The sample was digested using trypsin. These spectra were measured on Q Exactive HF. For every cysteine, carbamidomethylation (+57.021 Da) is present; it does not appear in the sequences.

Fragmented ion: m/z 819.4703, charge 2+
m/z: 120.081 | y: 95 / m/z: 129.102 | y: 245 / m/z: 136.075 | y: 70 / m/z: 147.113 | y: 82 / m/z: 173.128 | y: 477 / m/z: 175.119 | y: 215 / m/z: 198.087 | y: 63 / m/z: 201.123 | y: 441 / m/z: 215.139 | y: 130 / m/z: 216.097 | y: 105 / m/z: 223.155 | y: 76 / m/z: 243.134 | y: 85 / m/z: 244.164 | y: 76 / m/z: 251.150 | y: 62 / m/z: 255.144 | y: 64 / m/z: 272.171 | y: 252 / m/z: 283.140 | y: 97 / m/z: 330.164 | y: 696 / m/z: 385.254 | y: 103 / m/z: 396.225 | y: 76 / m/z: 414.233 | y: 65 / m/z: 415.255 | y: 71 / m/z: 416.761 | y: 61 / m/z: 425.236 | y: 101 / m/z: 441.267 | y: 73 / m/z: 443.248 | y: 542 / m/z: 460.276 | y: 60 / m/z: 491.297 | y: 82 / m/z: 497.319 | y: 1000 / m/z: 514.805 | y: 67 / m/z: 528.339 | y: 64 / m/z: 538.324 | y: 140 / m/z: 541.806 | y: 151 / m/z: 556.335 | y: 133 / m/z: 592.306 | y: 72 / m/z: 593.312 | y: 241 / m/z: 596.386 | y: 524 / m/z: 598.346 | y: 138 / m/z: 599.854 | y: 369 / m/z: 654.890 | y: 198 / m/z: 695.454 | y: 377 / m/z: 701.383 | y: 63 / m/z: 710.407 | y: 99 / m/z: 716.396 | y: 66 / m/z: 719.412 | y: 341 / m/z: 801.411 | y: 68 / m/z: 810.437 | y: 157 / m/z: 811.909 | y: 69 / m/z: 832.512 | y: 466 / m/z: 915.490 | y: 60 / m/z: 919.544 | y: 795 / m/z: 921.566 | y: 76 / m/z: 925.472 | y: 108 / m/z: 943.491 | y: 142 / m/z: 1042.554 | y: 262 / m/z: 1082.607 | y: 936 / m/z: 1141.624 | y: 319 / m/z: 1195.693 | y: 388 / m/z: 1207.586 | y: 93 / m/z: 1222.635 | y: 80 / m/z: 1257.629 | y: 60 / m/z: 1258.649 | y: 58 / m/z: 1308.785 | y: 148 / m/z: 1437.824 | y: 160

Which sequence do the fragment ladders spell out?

Converting the precursor at m/z 819.4703 (2+) to neutral mass gives 1636.926 Da.

y series, reading in from the C-terminus, initial value water plus a proton (19.018):
y1 175.119: +156.101 = R
y2 272.171: +97.052 = P
y4 497.319: +225.148 = perhaps K + P (order unknown)
y5 596.386: +99.067 = V
y6 695.454: +99.068 = V
y7 832.512: +137.058 = H
y8 919.544: +87.032 = S
y9 1082.607: +163.063 = Y
y10 1195.693: +113.086 = L/I
y11 1308.785: +113.092 = L/I
y12 1437.824: +129.039 = E
From the last y ion up to MH+: 200.11 = perhaps L/I + S, or T + V (order unknown)

b-ion series, N-terminus onward, starting at 1.007 (a proton):
b2 201.123: +200.116 = perhaps L/I + S, or T + V (order unknown)
b3 330.164: +129.041 = E
b4 443.248: +113.084 = L/I
b5 556.335: +113.087 = L/I
b ion 943.491: +387.156 = a gap (residues unknown)
b ion 1042.554: +99.063 = V
b ion 1141.624: +99.070 = V

Putting the steps together: [200.116]ELLYSHVV[225.148]PR. This is not a full sequence. L is written for L/I.

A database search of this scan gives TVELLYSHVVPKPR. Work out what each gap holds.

200.116 Da is TV, whose residues add up to 200.116.
225.148 Da is PK, whose residues add up to 225.148.
The peptide's calculated mass is 1636.930 Da.

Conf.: firm
Interpreted peaks:
- 175.119: y1
- 272.171: y2
- 497.319: y4
- 596.386: y5
- 695.454: y6
- 832.512: y7
- 416.761: y7²⁺
- 919.544: y8
- 460.276: y8²⁺
- 1082.607: y9
- 541.806: y9²⁺
- 1195.693: y10
- 598.346: y10²⁺
- 1308.785: y11
- 654.890: y11²⁺
- 1437.824: y12
- 719.412: y12²⁺
- 201.123: b2
- 330.164: b3
- 443.248: b4
- 556.335: b5
- 943.491: b8
- 1042.554: b9
- 1141.624: b10
- 255.144: y2-NH3
- 710.407: y12-H2O²⁺
- 425.236: b4-H2O
- 538.324: b5-H2O
- 701.383: b6-H2O
- 925.472: b8-H2O
- 173.128: a2
- 415.255: a4
- 528.339: a5
- 915.490: a8
- 215.139: internal EL-CO
- 243.134: internal EL
- 136.075: imm Y